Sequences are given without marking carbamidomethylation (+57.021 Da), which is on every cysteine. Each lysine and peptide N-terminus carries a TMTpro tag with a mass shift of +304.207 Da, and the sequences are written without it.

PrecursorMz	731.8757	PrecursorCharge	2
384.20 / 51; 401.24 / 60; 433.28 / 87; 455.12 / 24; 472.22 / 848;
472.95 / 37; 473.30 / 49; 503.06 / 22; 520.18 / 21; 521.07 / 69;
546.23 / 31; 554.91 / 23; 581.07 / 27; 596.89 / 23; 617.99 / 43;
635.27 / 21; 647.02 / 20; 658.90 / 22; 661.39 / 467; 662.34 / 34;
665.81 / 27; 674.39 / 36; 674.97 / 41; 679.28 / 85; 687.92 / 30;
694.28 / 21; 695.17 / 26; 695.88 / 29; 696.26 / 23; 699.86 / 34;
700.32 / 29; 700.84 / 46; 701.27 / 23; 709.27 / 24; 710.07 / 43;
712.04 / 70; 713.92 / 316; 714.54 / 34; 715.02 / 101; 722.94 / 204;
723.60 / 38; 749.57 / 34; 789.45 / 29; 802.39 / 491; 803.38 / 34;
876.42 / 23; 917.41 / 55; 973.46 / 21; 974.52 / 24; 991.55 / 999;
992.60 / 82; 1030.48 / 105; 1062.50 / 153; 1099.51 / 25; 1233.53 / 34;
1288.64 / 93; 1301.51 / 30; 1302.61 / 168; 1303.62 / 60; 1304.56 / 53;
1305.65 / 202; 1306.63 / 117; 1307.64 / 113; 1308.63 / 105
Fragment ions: 384.20 = y3-NH3; 401.24 = y3; 433.28 = b1; 472.22 = y4; 661.39 = b3; 662.34 = b3 isotope; 674.39 = y6; 700.32 = b4-H2O; 722.94 = parent-H2O++; 789.45 = b5; 802.39 = y8; 803.38 = y8 isotope; 876.42 = b6; 917.41 = y9; 973.46 = b7-H2O; 974.52 = b7-NH3; 991.55 = b7; 992.60 = b7 isotope; 1030.48 = y10; 1062.50 = b8; 1288.64 = b10
Match: QLDGASDAPER (secure, 99%)
Modifications: only the fixed ones
Theoretical neutral mass: 1461.7384 Da
Bonds covered: 8 of 10
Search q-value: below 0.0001
Protein match: Putative LacI-family transcriptional regulator (KY5_0890, A0A291Q317)
Protein's organism: Streptomyces formicae
Residues whose order the peaks leave open: G4-A5, P9-E10

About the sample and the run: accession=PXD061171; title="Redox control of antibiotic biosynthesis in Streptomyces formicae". The material is from Streptomyces formicae. Recorded for this sample: material: whole-cell biomass; medium: SFM agar; time: 5 days growth. Digested with trypsin. Instrument: Orbitrap Eclipse (fragmentation by CID). Fragment m/z values are accurate only to about 0.5.